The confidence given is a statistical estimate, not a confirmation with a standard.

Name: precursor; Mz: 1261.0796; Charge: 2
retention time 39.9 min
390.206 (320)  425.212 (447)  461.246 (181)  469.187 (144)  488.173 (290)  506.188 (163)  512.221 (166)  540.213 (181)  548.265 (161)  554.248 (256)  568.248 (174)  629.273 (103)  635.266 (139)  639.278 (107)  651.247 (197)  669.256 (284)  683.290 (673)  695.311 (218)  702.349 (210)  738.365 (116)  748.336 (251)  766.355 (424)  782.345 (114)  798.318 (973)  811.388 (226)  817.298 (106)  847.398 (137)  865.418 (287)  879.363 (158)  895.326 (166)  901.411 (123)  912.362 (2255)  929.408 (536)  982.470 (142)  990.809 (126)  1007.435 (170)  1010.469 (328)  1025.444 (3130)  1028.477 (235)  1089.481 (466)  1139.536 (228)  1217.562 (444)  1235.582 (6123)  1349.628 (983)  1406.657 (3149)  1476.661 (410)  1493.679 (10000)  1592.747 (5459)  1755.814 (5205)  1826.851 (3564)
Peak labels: 390.206 [b3], 461.246 [b4], 554.248 [y4], 683.290 [y5], 695.311 [b6], 702.349 [b7-CH4SO], 748.336 [b7-H2O], 766.355 [b7], 798.318 [y6], 865.418 [b8-CH4SO], 895.326 [y7-NH3], 901.411 [a8], 912.362 [y7], 929.408 [b8], 1007.435 [y8-H2O], 1010.469 [b9-H2O], 1025.444 [y8], 1028.477 [b9], 1217.562 [y10-H2O], 1235.582 [y10], 1349.628 [y11], 1406.657 [y12], 1476.661 [y13-NH3], 1493.679 [y13], 1592.747 [y14], 1755.814 [y15], 1826.851 [y16]
ID: FLEASM[Oxidation]AYVSGNPILNDEEYDK (0.99)
Formula: C111H165N25O40S
Theoretical neutral mass: 2520.1366 Da
Precursor error: +3.2 ppm
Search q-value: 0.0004
Measured neutral mass: 2520.145 Da
Residues the ladder does not order: F1-E3, S5-M6, P13-I14, E19-K22

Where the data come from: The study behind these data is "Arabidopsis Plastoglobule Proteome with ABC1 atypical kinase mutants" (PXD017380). Species of origin: Arabidopsis thaliana. The sample: strain: Col-0; time: 2.5 weeks growth; medium: soil, 16 hour photoperiod. The digesting enzyme was trypsin. The mass spectrometer used for acquisition was Q Exactive.